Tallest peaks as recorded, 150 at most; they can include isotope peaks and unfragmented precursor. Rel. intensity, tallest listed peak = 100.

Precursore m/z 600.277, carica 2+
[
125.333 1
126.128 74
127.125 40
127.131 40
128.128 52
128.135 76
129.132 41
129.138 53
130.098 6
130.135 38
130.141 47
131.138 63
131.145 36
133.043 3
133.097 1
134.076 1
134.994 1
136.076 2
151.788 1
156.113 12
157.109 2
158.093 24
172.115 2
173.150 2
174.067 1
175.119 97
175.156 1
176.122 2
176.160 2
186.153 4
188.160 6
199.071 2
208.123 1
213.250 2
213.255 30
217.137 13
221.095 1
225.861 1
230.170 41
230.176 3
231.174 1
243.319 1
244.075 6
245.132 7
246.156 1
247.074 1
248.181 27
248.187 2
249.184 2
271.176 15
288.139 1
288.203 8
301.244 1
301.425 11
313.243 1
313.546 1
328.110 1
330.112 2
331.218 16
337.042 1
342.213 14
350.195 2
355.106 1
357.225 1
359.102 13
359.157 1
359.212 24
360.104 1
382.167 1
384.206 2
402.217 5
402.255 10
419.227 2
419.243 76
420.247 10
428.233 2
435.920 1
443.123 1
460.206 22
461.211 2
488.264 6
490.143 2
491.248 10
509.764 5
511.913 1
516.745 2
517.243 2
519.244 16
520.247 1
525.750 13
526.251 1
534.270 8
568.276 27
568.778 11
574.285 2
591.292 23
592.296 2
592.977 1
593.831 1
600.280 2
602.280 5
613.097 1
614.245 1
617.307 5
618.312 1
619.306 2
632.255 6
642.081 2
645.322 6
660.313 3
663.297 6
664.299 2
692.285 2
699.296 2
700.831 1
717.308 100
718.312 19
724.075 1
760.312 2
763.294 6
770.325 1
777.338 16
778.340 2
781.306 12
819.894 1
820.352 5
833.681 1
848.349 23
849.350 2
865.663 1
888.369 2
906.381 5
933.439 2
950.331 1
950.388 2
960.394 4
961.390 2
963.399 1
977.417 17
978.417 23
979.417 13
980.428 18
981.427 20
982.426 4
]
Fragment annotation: reporter ion at 126.128 | reporter ion at 127.125 | reporter ion at 127.131 | reporter ion at 128.128 | reporter ion at 128.135 | reporter ion at 129.132 | reporter ion at 129.138 | reporter ion at 130.135 | reporter ion at 130.141 | reporter ion at 131.138 | reporter ion at 131.145 | Imm-C(cam) at 133.043 | y1-H2O at 157.109 | y1-NH3 at 158.093 | y1 at 175.119 | y1 isotope at 176.122 | whole tag at 230.170 | whole tag isotope at 231.174 | y2-NH3 at 271.176 | y2 at 288.203 | a1 at 331.218 | b1 at 359.212 | y3-NH3 at 402.217 | y3 at 419.243 | y3 isotope at 420.247 | a2 at 491.248 | y4-NH3 at 517.243 | b2 at 519.244 | b2 isotope at 520.247 | y4 at 534.270 | p-CH4SO^2 at 568.276 | p-CH4SO^2 isotope at 568.778 | b3-CH4SO at 602.280 | y5-CH4SO at 617.307 | y5-CH4SO isotope at 618.312 | y5-H2O at 663.297 | y5-H2O isotope at 664.299 | b4-CH4SO at 717.308 | b4-CH4SO isotope at 718.312 | b4-H2O at 763.294 | y6-CH4SO at 777.338 | y6-CH4SO isotope at 778.340 | b4 at 781.306 | b5-CH4SO at 848.349 | b5-CH4SO isotope at 849.350
First choice: (tmt)-EC(cam)M(ox)DMLR - very high, 99%
Modified residues: a TMT 6/10/11-plex tag on the N-terminus, carbamidomethylation on C2 and oxidation on M3 | Formula: C44[13C]4H83N12[15N]O16S3 | Calculated monoisotopic mass: 1198.5347 Da | Bond coverage: 6 of 6 | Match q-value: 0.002 | Source protein: Glutaminase kidney isoform, mitochondrial (Gls, D3Z7P3) | Position in protein: 182-188 | Measured neutral mass: 1198.539 Da

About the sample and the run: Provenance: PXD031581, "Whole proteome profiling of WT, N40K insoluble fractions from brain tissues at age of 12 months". Organism: Mus musculus. Conditions of this sample: run type: fraction series; material: hippocampus; time: 12 months of age; extract: RIPA-insoluble fraction (8 M urea, 2% SDS); tmt mix: wild type and N40K transgenic; fraction: 32. The sample was digested using trypsin. Spectra were recorded on Q Exactive HF using HCD fragmentation.